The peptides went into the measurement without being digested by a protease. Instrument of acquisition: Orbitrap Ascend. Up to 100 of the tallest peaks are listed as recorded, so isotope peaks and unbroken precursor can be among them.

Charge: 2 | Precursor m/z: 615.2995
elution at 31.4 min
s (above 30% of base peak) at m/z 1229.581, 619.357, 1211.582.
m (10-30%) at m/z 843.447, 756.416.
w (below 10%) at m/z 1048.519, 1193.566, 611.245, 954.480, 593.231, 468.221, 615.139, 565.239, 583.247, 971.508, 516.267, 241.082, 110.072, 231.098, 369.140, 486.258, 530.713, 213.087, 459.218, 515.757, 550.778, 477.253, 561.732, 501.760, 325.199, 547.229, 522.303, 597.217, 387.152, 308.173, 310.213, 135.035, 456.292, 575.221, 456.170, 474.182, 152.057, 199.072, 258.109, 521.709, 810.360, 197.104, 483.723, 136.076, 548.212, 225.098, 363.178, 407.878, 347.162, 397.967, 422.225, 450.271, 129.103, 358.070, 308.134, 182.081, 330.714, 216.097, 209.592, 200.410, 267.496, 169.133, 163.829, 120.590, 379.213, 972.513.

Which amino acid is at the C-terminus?
Tyrosine, symbol Y.

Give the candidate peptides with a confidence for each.
EEQSHPARLY, secure

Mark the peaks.
- 110.072: H immonium
- 136.076: Y immonium
- 182.081: y1
- 197.104: internal SH-CO
- 216.097: internal QS
- 225.098: internal SH
- 231.098: a2
- 241.082: b2-H2O
- 258.109: internal EQ
- 325.199: internal PAR
- 369.140: b3-H2O
- 387.152: b3
- 422.225: y7(2+)
- 456.170: b4-H2O
- 459.218: b8-H2O(2+)
- 468.221: b8(2+)
- 474.182: b4
- 477.253: y8-H2O(2+)
- 486.258: y8(2+)
- 515.757: b9-H2O(2+)
- 522.303: y4
- 550.778: y9(2+)
- 583.247: a5
- 593.231: b5-H2O
- 611.245: b5
- 619.357: y5
- 756.416: y6
- 843.447: y7
- 954.480: y8-NH3
- 971.508: y8
- 972.513: y8+i
- 1048.519: b9

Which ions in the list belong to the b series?
b3, b4, b5, b8 and b9.

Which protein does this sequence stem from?
GATOR1 complex protein NPRL2 (NPRL2, Q8WTW4), residues 336 to 345.